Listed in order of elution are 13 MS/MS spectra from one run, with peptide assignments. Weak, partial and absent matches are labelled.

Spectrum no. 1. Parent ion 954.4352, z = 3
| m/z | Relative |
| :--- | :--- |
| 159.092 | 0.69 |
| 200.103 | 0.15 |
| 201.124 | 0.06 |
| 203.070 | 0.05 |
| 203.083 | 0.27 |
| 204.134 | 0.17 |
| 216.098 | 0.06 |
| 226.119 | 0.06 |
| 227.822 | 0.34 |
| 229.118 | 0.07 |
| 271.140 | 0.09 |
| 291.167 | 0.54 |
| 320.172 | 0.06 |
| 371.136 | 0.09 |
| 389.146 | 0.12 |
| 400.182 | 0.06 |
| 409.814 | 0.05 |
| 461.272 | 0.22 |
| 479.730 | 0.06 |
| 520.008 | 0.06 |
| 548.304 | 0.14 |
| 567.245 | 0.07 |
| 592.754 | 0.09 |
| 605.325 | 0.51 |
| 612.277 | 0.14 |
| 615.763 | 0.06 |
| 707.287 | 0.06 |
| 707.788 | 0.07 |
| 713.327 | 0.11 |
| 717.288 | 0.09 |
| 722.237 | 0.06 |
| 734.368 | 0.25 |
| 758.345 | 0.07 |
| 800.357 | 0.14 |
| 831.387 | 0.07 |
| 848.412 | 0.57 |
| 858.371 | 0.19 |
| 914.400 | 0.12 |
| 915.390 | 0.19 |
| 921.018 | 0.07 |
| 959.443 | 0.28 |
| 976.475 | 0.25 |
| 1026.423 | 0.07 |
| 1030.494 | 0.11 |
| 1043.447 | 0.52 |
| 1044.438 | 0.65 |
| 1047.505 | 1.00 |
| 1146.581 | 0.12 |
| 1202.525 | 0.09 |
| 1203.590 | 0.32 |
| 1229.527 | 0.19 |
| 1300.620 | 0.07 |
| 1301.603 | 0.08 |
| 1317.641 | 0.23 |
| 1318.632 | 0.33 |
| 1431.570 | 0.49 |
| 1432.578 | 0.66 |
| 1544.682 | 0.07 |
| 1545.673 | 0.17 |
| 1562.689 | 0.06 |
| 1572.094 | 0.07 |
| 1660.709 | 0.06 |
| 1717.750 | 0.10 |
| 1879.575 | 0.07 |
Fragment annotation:
y2 +GK: 204.134
y3 +S: 291.167
y5 +GI: 461.272
y6 +S: 548.304
y7 +G: 605.325
y8 +E: 734.368
y9 +N: 848.412
y10 +Q: 976.475
y11 +A: 1047.505
y12 +V: 1146.581
y13 +G: 1203.590
y14 +N: 1317.641
b2 +YR: 320.172
b4 +YE: 612.277
b5 +T: 713.327
b6 +S: 800.357
b7 +N: 914.400
b8 +E: 1043.447
b9 +W: 1229.527
b11 +SD: 1431.570
b14++ +ING: 858.371
y9-NH3: 831.387
y10-NH3: 959.443
y10-H2O++: 479.730
y14-NH3: 1300.620
b8-NH3: 1026.423
b11-H2O++: 707.287
b11-NH3++: 707.788
internal AQ: 200.103
internal IS: 201.124
internal DI: 229.118
internal NGV: 271.140
internal WSD-H2O: 371.136
internal WSD: 389.146
internal DING: 400.182
immonium W: 159.092
b11 13C: 1432.578
Peptide matches:
1) YRYETSNEWSDINGVAQNEGSGISGK, probability 0.99
PTMs: none
Error: -2.2 ppm
Intensity explained: 72%
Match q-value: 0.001

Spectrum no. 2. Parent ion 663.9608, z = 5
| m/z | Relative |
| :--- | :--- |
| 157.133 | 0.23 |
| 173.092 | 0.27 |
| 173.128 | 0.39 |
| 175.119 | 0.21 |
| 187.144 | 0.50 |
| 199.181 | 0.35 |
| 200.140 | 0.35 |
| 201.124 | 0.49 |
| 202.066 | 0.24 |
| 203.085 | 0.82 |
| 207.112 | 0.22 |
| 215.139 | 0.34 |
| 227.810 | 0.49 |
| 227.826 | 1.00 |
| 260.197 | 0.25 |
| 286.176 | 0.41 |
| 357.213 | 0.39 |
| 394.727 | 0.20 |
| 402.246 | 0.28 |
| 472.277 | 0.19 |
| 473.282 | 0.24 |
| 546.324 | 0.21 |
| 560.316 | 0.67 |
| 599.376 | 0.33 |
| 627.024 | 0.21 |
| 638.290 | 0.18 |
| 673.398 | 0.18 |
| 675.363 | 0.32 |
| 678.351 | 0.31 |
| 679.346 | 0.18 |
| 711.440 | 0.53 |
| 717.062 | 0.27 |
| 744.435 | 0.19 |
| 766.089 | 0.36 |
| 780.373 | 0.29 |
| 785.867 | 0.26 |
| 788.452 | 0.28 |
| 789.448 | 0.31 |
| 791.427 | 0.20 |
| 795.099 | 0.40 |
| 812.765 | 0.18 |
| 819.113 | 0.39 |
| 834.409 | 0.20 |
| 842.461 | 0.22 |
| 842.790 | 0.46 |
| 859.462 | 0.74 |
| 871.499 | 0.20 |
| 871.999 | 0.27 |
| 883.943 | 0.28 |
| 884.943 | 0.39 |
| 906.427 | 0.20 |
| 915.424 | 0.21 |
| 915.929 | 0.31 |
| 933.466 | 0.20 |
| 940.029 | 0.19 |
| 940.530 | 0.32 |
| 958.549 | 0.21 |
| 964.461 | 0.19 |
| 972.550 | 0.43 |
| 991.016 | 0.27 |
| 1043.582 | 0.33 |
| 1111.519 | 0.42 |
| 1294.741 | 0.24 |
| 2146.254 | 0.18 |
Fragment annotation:
y2 +LK: 260.197
y3++ +I: 187.144
y5 +PE: 599.376
y12: 1294.741
y16++: 871.499
y17++ +H: 940.029
y17+++: 627.024
y20+++ +GNV: 717.062
y21+++ +F: 766.089
y22+++ +S: 795.099
y24+++ +AA: 842.461
b2 +IS: 201.124
b6: 678.351
b7 +I: 791.427
a2: 173.128
y24+++ 13C: 842.790
y16++ 13C: 871.999
y17++ 13C: 940.530
Peptide matches:
1) ISDKFSIAASFGNVHGVYKPGNVSLQPEILK, probability 0.90
PTMs: none
Error: +0.4 ppm
Intensity explained: 27%
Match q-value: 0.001

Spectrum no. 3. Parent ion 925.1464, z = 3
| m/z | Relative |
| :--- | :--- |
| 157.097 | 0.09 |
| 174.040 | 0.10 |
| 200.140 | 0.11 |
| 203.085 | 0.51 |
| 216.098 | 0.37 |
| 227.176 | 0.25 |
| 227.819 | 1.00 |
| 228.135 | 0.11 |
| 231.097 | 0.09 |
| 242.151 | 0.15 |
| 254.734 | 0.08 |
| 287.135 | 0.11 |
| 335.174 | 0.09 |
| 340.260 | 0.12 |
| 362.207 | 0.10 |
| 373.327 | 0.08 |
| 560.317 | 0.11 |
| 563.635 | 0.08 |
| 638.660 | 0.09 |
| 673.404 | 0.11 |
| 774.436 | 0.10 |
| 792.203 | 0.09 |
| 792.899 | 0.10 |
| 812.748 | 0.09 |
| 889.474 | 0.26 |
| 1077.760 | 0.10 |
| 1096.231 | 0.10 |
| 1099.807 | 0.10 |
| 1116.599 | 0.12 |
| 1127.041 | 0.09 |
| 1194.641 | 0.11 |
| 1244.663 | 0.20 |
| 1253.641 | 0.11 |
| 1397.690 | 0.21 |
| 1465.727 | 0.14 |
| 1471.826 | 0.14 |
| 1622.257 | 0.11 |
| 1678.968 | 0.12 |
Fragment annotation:
y5: 560.317
y6 +L: 673.404
y8 +TD: 889.474
y10 +NI: 1116.599
y11 +Q: 1244.663
b2 +SQ: 216.098
b3 +A: 287.135
Peptide matches:
1) SQATSNELENTKLLQNITDLNLSAR, probability 0.90
PTMs: none
Error: -2.9 ppm
Intensity explained: 21%
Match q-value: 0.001

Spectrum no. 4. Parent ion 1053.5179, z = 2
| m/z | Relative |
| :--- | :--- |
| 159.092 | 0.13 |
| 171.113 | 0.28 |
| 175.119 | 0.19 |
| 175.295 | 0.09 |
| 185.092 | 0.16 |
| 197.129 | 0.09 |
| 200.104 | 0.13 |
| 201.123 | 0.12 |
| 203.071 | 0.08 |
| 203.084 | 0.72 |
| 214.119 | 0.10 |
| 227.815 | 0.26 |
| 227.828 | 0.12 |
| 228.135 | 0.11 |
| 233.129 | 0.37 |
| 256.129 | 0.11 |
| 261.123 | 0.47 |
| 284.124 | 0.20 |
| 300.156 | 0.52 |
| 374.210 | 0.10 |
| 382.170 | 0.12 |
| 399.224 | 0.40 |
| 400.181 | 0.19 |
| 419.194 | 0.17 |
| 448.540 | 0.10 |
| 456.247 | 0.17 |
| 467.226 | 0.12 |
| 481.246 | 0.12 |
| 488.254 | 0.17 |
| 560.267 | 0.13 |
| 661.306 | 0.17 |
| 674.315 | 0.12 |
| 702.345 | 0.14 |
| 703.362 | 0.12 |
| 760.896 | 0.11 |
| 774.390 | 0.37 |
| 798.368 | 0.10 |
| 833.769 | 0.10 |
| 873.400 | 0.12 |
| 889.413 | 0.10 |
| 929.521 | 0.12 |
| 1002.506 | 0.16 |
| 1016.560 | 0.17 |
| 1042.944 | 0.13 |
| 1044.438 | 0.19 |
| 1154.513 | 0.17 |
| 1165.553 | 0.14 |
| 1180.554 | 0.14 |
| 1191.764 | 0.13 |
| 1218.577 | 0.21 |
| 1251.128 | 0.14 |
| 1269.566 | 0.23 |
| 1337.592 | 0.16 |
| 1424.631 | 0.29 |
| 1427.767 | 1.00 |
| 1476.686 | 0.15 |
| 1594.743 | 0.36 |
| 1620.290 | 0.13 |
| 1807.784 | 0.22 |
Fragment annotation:
y9: 1165.553
y11 +GD: 1337.592
y12 +S: 1424.631
y14 +GI: 1594.743
b2 +GI: 171.113
b3 +E: 300.156
b4 +V: 399.224
immonium W: 159.092
Peptide matches:
1) GIEVIGISGDNEFSHFAWK, probability 0.90
PTMs: none
Error: -0.3 ppm
Intensity explained: 20%
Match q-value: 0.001

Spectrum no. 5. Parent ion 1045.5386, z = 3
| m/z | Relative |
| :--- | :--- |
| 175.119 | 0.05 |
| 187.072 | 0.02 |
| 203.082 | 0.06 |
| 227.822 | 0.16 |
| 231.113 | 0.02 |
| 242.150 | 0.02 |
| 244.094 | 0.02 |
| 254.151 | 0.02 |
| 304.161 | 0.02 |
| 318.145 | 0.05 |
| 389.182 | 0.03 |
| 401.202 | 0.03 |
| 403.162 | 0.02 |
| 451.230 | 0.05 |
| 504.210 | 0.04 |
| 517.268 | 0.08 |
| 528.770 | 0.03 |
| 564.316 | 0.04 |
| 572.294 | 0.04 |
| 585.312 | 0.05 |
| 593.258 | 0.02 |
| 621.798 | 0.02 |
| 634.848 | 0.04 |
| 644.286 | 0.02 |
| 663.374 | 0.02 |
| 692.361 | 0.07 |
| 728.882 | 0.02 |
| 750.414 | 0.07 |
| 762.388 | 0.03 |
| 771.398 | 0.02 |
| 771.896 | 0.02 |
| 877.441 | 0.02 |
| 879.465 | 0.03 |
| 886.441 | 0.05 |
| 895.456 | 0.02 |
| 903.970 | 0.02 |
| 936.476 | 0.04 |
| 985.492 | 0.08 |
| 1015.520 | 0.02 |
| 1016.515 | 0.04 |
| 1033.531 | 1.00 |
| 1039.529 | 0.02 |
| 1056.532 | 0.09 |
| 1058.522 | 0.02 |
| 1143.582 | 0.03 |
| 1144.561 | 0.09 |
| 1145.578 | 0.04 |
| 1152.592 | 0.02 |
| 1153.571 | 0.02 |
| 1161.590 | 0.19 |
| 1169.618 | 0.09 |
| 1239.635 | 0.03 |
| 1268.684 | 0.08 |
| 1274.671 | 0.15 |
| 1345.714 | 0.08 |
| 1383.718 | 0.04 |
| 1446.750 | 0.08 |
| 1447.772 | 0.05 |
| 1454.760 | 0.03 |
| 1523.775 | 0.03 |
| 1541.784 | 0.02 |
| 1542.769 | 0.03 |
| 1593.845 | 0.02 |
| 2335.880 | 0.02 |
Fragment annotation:
y1 +R: 175.119
y2 +E: 304.161
y3 +F: 451.230
y4 +L: 564.316
y5 +V: 663.374
y6 +S: 750.414
y7 +E: 879.465
y8 +G: 936.476
y9 +P: 1033.531
y9++: 517.268
y10 +Q: 1161.590
y11 +L: 1274.671
y12 +A: 1345.714
y13 +T: 1446.750
y14 +F: 1593.845
b4: 401.202
b6 +NE: 644.286
b8 +NK: 886.441
b9 +V: 985.492
b10 +A: 1056.532
b10++: 528.770
b11 +L: 1169.618
b11++: 585.312
b12 +V: 1268.684
b12++: 634.848
b13 +D: 1383.718
b13++: 692.361
b14 +A: 1454.760
b15 +S: 1541.784
b15++: 771.398
b17++ +FT: 895.456
y9-H2O: 1015.520
y9-NH3: 1016.515
y10-H2O: 1143.582
y10-NH3: 1144.561
y10-H2O++: 572.294
b3-H2O: 254.151
b11-NH3: 1152.592
b15-H2O: 1523.775
b15-H2O++: 762.388
precursor-H2O+++: 1039.529
internal DA: 187.072
internal LQ: 242.150
internal EN: 244.094
b15++ 13C: 771.896
Peptide matches:
1) ASLENENKVALVDASFTALQPGESVLFER, probability 0.99
PTMs: none
Error: +0.3 ppm
Intensity explained: 82%
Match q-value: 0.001

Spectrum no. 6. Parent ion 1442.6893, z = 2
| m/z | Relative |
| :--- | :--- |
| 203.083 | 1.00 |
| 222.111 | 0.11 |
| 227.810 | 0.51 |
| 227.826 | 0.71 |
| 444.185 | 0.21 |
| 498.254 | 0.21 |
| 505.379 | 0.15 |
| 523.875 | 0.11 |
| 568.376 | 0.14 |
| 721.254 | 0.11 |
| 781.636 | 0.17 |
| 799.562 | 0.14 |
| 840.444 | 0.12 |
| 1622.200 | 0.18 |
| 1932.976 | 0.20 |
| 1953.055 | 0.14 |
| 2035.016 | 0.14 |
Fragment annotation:
y4: 498.254
y17: 1932.976
b4: 444.185
b6-NH3: 721.254
Peptide matches:
1) NSNQMYITPAYIDVVSNEYAITYSK, probability 0.60

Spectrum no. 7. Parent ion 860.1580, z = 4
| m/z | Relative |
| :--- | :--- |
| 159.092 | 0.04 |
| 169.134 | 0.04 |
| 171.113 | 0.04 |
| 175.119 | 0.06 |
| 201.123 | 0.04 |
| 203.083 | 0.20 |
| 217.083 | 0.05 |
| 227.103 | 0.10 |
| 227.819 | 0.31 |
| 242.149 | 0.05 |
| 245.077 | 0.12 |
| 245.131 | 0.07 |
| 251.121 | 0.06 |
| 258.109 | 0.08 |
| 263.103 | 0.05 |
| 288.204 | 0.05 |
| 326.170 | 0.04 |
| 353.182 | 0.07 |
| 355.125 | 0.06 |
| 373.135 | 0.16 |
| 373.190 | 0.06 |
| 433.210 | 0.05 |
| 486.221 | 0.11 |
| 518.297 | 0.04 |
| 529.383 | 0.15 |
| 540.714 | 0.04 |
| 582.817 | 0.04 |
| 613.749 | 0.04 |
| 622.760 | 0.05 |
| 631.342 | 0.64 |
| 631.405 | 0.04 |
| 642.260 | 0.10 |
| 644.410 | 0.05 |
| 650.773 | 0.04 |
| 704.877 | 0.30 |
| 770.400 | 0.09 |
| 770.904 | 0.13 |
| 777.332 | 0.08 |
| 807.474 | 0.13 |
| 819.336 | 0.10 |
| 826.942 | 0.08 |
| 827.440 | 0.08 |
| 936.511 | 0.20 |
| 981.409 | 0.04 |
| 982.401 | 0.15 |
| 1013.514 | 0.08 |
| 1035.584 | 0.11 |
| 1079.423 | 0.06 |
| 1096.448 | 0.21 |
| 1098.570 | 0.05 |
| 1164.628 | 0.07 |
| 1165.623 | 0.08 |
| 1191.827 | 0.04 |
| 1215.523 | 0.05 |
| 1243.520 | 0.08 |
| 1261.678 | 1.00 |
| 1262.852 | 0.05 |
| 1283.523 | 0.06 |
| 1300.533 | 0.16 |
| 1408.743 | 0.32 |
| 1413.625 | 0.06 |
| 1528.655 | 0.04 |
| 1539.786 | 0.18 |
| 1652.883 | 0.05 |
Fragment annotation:
y1 +R: 175.119
y2 +L: 288.204
y4 +KI: 529.383
y5 +D: 644.410
y6 +Y: 807.474
y7 +E: 936.511
y8 +V: 1035.584
y8++: 518.297
y9 +E: 1164.628
y9++: 582.817
y10 +P: 1261.678
y10++: 631.342
y11 +F: 1408.743
y11++: 704.877
y12 +M: 1539.786
y12++: 770.400
y13 +L: 1652.883
y13++: 826.942
b8: 819.336
b9 +Y: 982.401
b10 +N: 1096.448
b11 +F: 1243.520
b12 +G: 1300.533
b12++: 650.773
b13 +L: 1413.625
b14 +D: 1528.655
b10-NH3: 1079.423
b11-NH3++: 613.749
b12-NH3: 1283.523
b12-NH3++: 642.260
a11: 1215.523
internal GL: 171.113
internal DE-CO: 217.083
internal PE: 227.103
internal QL: 242.149
internal DE: 245.077
internal LM: 245.131
internal EQ: 258.109
internal FD: 263.103
internal PEV: 326.170
internal DEQ-H2O: 355.125
internal DEQ: 373.135
internal QLM: 373.190
internal FGLD: 433.210
internal LDEQ: 486.221
y12++ 13C: 770.904
y13++ 13C: 827.440
y9 13C: 1165.623
Peptide matches:
1) DGFDGRGNYNFGLDEQLMFPEVEYDKILR, probability 0.99
PTMs: none
Error: -0.1 ppm
Intensity explained: 83%
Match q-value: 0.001

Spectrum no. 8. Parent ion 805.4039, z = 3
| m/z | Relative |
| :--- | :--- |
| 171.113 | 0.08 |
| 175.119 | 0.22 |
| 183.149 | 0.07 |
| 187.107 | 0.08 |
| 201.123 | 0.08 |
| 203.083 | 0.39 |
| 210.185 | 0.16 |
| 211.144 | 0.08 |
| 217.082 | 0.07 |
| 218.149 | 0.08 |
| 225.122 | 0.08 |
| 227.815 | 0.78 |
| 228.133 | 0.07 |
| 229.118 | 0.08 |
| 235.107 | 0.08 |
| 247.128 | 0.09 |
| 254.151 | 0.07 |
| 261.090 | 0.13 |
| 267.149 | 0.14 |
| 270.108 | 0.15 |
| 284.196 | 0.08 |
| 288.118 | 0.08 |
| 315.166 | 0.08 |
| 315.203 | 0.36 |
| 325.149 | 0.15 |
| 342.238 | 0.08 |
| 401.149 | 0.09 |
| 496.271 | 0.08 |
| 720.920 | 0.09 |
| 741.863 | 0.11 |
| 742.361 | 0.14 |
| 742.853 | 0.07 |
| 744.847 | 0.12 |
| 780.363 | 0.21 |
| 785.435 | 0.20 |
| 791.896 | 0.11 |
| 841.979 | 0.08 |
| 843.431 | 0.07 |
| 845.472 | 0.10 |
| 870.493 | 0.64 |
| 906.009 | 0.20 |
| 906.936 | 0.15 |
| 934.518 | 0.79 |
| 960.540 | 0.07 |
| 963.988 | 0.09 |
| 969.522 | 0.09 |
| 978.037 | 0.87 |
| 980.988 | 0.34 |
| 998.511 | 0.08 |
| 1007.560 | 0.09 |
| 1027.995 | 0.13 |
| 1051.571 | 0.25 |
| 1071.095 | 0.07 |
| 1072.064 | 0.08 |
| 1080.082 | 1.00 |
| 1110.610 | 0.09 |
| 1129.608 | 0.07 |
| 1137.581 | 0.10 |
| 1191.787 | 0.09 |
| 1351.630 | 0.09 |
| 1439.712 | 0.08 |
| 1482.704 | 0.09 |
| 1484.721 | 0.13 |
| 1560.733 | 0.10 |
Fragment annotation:
y2 +DI: 247.128
b12: 1351.630
b13++ +H: 744.847
b14++ +A: 780.363
b17++ +PVG: 906.936
b19++ +IE: 1027.995
y2-H2O: 229.118
Peptide matches:
1) NAFIRDDIFGSDHAPVGIEIDI, probability 0.90
PTMs: none
Error: -0.6 ppm
Intensity explained: 8%
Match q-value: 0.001

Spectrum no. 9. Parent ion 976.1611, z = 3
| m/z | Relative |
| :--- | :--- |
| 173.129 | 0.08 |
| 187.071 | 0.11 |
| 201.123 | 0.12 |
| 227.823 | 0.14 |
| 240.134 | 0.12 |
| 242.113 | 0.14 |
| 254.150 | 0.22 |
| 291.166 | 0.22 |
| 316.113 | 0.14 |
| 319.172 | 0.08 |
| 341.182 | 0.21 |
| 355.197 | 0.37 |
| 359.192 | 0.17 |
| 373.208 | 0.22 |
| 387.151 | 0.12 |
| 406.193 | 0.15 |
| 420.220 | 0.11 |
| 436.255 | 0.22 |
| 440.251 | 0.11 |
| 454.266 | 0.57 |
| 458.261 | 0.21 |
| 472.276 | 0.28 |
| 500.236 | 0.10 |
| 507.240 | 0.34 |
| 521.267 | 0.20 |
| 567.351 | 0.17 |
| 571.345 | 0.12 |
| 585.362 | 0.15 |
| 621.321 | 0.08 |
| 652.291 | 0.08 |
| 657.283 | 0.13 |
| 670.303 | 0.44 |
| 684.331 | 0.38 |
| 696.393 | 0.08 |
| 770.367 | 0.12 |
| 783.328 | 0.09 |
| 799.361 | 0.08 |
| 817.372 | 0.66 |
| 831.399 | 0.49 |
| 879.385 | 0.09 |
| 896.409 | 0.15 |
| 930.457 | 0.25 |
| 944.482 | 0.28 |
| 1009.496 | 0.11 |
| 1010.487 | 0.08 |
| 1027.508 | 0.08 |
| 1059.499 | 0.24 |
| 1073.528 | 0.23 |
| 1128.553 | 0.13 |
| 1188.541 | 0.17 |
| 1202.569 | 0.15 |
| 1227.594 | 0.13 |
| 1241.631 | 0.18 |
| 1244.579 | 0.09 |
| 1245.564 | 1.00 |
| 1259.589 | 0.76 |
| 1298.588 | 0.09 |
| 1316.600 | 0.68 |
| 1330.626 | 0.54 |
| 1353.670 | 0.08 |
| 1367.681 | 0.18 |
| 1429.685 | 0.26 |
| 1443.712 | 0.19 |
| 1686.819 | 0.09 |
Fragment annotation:
y3 +GSK: 291.166
y11: 1244.579
b4: 373.208
b5 +V: 472.276
b6 +I: 585.362
b11: 1128.553
b12 +L: 1241.631
y6-NH3: 652.291
y7-NH3: 799.361
y12-NH3: 1298.588
b3-H2O: 254.150
b4-H2O: 355.197
b5-H2O: 454.266
b6-H2O: 567.351
b7-H2O: 696.393
b14-H2O: 1367.681
internal GEE: 316.113
internal AGEE: 387.151
Peptide matches:
1) ATVTVIEDQGNLGSLLAGEEIFYTNGSK, probability 0.90
PTMs: none
Error: +0.2 ppm
Intensity explained: 24%
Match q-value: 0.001

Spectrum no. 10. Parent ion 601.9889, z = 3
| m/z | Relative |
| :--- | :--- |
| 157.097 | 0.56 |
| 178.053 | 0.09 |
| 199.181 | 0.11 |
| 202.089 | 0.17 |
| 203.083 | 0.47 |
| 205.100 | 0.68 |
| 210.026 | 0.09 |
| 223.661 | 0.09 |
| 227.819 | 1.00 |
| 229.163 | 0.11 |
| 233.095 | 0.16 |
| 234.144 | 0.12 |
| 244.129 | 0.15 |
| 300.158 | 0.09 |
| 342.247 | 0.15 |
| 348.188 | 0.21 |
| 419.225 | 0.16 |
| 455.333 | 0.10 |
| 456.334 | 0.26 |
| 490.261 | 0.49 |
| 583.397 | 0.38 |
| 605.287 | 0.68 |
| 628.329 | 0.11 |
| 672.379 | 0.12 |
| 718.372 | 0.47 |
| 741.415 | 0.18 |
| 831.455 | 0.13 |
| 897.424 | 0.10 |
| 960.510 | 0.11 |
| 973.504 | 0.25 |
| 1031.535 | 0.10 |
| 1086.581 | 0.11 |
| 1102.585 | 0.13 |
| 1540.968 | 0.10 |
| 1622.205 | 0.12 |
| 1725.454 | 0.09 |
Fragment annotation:
y2 +SK: 234.144
y3 +N: 348.188
y4 +A: 419.225
y5 +A: 490.261
y6 +D: 605.287
y7 +L: 718.372
y8 +L: 831.455
y10 +AE: 1031.535
y13++ +KLA: 672.379
b2 +TM: 233.095
b9: 973.504
b10 +L: 1086.581
a2: 205.100
internal DK: 244.129
Peptide matches:
1) TMIDKLAAELLDAANSK, probability 0.99
PTMs: none
Error: +0.0 ppm
Intensity explained: 45%
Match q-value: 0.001

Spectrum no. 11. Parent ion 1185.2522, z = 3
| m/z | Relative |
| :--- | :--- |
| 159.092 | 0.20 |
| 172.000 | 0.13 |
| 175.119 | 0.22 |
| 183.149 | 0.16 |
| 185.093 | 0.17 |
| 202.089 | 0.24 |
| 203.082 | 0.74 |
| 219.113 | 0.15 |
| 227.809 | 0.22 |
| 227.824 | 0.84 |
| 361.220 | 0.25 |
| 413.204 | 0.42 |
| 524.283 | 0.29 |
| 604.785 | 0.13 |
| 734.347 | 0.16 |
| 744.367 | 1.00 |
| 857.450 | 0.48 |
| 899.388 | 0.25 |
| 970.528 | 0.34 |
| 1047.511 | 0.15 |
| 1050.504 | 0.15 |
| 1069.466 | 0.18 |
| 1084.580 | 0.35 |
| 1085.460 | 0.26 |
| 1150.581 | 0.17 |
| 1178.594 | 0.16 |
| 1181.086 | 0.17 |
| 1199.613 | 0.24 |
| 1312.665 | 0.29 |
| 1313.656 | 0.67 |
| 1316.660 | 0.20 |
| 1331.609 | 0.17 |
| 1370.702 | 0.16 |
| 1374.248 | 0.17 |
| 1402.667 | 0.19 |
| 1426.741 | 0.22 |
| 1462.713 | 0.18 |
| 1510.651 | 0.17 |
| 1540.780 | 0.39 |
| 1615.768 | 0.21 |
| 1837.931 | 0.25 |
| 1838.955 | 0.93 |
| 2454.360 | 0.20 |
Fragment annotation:
y1 +R: 175.119
y3 +SV: 361.220
y4 +Y: 524.283
y6 +GY: 744.367
y7 +I: 857.450
y8 +I: 970.528
y9 +N: 1084.580
y11 +NN: 1312.665
y13 +DI: 1540.780
y16 +PSI: 1837.931
b7: 899.388
b8 +W: 1085.460
b10 +VF: 1331.609
b13 +ANV: 1615.768
internal PS: 185.093
internal FA: 219.113
internal PSID: 413.204
immonium W: 159.092
Peptide matches:
1) TKDNNYYWVFANVTPSIDINNNIIGYYSVR, probability 0.99
PTMs: none
Error: +1.0 ppm
Intensity explained: 45%
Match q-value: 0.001

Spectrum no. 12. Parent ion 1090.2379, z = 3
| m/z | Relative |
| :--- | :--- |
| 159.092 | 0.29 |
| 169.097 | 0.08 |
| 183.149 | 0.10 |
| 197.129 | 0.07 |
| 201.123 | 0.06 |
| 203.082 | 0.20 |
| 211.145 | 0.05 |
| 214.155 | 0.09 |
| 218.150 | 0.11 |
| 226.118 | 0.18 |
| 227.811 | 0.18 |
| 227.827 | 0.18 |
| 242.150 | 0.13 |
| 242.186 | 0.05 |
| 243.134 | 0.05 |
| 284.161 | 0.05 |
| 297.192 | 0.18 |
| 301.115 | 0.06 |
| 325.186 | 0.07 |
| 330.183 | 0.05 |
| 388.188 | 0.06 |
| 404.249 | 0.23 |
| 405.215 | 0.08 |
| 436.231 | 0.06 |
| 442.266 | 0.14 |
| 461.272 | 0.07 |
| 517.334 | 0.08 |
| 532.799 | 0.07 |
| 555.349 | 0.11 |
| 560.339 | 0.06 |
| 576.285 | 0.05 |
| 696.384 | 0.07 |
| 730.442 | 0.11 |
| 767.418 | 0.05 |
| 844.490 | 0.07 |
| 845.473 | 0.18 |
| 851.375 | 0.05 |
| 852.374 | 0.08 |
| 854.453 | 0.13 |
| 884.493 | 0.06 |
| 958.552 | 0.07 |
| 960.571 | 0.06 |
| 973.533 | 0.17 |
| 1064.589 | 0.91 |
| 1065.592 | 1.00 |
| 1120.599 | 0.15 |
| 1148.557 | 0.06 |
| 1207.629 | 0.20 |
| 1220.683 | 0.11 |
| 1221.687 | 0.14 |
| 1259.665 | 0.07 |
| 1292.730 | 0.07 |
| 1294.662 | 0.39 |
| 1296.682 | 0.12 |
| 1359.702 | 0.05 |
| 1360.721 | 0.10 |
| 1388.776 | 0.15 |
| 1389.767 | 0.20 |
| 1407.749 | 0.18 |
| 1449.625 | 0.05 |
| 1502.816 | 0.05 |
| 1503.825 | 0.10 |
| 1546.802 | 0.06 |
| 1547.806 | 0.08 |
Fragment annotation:
y2 +AK: 218.150
y4 +SV: 404.249
y5 +L: 517.334
y7 +NV: 730.442
y8 +N: 844.490
y9 +E: 973.533
y10 +F: 1120.599
y11 +S: 1207.629
y12 +S: 1294.662
y13 +L: 1407.749
b2 +LK: 242.186
b5 +EIA: 555.349
b8 +PTM: 884.493
y2-NH3: 201.123
internal DNA: 301.115
internal KEIA: 442.266
internal PTMFV: 576.285
Peptide matches:
1) LKEIAPTMFVGLDNANFLSSFENNVLSVAK, probability 0.90
PTMs: none
Error: +2.1 ppm
Intensity explained: 26%
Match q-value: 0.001

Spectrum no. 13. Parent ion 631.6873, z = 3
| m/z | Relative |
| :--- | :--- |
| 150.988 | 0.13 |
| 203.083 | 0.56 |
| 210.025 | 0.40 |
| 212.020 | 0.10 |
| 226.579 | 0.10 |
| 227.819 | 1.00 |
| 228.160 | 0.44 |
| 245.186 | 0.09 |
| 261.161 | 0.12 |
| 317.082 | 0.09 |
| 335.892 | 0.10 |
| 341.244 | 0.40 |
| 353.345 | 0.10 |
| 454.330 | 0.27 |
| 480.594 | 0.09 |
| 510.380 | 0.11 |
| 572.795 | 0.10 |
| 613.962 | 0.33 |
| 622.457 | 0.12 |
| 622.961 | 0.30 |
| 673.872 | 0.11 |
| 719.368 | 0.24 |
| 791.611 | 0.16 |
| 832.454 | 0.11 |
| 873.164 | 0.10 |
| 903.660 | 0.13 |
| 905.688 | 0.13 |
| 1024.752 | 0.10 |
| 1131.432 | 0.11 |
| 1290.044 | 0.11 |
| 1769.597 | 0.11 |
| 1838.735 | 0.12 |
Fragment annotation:
y6: 719.368
y7 +L: 832.454
b2 +FI: 261.161
Peptide matches:
1) FIGVLGFDVLLTSLQDR, probability 0.60

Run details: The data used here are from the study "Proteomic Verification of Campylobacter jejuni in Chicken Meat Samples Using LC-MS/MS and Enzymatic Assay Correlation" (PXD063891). The sample was sourced from Campylobacter jejuni. Recorded for this sample: material: bacterial colonies isolated from retail chicken meat; medium: selective agar, microaerobic, 37 °C; extract: whole-cell lysate, in-gel trypsin digest. Digested with trypsin. Which instrument? Orbitrap Exploris 240.